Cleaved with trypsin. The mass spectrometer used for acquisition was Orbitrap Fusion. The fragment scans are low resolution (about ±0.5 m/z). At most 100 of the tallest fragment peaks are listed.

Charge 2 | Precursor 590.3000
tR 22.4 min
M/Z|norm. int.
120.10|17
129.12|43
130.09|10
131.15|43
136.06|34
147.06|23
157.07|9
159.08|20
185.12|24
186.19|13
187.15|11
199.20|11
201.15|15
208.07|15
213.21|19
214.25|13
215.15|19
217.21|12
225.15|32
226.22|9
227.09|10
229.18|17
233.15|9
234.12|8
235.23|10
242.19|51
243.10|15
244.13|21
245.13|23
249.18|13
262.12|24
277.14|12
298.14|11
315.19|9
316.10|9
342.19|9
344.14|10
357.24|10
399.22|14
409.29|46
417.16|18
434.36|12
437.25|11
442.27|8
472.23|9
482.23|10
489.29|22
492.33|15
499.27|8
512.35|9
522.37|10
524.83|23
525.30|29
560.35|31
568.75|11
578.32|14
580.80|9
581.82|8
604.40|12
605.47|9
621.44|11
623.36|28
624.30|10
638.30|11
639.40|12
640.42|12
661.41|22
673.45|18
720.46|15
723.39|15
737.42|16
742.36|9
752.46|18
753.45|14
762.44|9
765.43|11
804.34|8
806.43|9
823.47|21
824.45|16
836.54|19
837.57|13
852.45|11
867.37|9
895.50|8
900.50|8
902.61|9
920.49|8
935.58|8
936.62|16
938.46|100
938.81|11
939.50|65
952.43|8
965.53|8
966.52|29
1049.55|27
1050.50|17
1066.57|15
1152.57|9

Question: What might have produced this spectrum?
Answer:
1. LQDAETIFDK, 99%

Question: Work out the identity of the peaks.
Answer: 938.46 (y8+), 242.19 (b2+), 409.29 (y3+), 129.12 (y1-H2O+), 225.15 (b2-NH3+), 623.36 (y5+), 262.12 (y2+), 147.06 (y1+), 245.13 (y2-NH3+), 244.13 (y2-H2O+), 823.47 (y7+), 752.46 (y6+), 120.10 (immonium F), 1066.57 (y9+), 624.30 (y5+ iso1), 522.37 (y4+), 357.24 (b3+), 806.43 (y7-NH3+), 920.49 (y8-H2O+), 900.50 (b8-H2O+)

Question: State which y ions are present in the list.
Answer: y1, y2, y3, y4, y5, y6, y7, y8 and y9.

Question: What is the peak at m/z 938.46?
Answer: The ion at m/z 938.46 is y8+, corresponding to the last 8 residues (DAETIFDK), charge 1+.

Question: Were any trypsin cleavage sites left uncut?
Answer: None.